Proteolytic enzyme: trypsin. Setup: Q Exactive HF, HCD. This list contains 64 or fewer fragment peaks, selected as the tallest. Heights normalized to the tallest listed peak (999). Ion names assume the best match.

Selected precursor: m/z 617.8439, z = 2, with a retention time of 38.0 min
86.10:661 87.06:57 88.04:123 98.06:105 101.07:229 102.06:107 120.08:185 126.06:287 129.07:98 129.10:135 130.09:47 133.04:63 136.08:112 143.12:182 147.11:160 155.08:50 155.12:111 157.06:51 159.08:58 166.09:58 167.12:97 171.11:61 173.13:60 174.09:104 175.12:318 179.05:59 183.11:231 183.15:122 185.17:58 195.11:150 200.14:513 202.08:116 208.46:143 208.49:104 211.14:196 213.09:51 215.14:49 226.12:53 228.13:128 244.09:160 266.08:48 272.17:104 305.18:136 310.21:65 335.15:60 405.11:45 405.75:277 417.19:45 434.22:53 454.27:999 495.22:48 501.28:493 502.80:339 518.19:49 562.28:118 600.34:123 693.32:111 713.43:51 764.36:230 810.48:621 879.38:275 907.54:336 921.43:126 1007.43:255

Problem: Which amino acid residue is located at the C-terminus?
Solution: Arginine, i.e. R.

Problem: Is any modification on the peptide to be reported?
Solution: Negative.

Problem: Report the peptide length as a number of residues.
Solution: 12 residues long.

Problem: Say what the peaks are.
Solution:
- 175.12: y1
- 501.28: y5
- 600.34: y6
- 713.43: y7
- 810.48: y8
- 405.75: y8++
- 907.54: y9
- 454.27: y9++
- 502.80: y10++
- 213.09: b2-H2O
- 102.06: a1
- 159.08: int SA
- 167.12: int PP-CO
- 183.15: int PL-CO
- 195.11: int PP
- 211.14: int PL
- 310.21: int PLV
- 86.10: imm(L/I)

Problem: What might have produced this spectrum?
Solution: ETPPPLVPSAAR
Probability: 99%
Other candidates: none

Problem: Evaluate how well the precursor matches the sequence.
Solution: Theoretical m/z = 617.8431, thus error = +1.2 ppm.

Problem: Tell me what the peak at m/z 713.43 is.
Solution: The peak at m/z 713.43 is y7: the last 7 residues (LVPSAAR), charge 1+.

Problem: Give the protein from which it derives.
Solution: Methylosome protein WDR77 (WDR77, A0ABI7YZT5), residues 4 to 15.